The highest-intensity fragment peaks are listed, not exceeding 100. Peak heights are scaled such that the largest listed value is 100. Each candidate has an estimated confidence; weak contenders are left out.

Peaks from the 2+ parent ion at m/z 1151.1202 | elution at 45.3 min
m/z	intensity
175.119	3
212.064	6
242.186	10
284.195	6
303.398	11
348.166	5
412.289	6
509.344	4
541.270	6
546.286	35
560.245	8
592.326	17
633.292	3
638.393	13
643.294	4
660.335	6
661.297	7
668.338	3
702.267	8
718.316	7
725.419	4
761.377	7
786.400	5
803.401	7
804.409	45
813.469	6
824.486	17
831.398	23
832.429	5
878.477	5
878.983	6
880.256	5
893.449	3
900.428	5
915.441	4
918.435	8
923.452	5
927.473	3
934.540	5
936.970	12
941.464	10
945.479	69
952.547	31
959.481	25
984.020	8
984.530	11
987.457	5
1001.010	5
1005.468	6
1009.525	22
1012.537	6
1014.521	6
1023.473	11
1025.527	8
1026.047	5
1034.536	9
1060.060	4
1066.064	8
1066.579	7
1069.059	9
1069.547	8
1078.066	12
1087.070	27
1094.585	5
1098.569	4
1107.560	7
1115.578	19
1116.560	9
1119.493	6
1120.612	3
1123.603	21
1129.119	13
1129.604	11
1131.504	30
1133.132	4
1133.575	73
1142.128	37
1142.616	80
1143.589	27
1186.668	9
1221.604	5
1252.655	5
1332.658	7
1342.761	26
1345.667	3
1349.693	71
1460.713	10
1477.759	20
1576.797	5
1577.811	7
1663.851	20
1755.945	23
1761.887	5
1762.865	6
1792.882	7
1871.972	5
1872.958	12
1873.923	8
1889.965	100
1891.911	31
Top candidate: LGIKPESVQPHRPTTNPNTSK
How sure: secure
Mods: none
Chemical formula: C99H165N31O32
Calculated monoisotopic mass: 2300.2237 Da
Precursor mass error: +0.9 ppm
Share of listed intensity explained: 60%
Bonds covered: 18 of 20
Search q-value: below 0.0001
Protein: Cysteine and glycine-rich protein 2 (CSRP2, Q16527)
Position in protein: 88-108
Protein's organism: Homo sapiens
Precursor neutral mass: 2300.226 Da
Residues whose order the peaks leave open: P13-T14, P17-N18
Assignments: 1889.965 y17 | 1142.616 prec-NH3++ | 1349.693 y12 | 945.479 y17++ | 1142.128 prec-H2O++ | 546.286 y5 | 952.547 b9 | 1342.761 b12 | 959.481 y9 | 1755.945 b16 | 1009.525 y18++ | 1477.759 y13 | 1663.851 y15 | 1115.578 y10 | 824.486 b8 | 638.393 b6 | 1078.066 b20++ | 936.970 y17-NH3++ | 984.530 b18++ iso1 | 242.186 internal-IK | 941.464 y9-H2O | 1460.713 y13-NH3 | 1186.668 b11 | 1034.536 b19++ | 1069.059 b20-H2O++ | 984.020 b18++ | 1069.547 b20-NH3++ | 1066.064 y19++ | 1025.527 b19-H2O++ | 1792.882 y16 | 1577.811 y14 iso1 | 761.377 y7 | 1332.658 y12-NH3 | 878.983 b16++ iso1 | 660.335 y6 | 412.289 b4 | 284.195 b3 | 1576.797 y14 | 832.429 y15++ | 1094.585 y20++ | 1001.010 y18-NH3++ | 1252.655 y11 | 878.477 b16++ | 934.540 b9-H2O | 1026.047 b19-NH3++ | 725.419 b7 | 643.294 y6-NH3 | 509.344 b5 | 1098.569 y10-NH3

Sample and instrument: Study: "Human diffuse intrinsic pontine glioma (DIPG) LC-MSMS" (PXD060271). The sample is from Homo sapiens. Recorded for this sample: material: cells; extract: anti-Flag immunoprecipitation. The proteins had been digested by trypsin. Tandem mass spectra were obtained on Q Exactive HF by means of HCD fragmentation.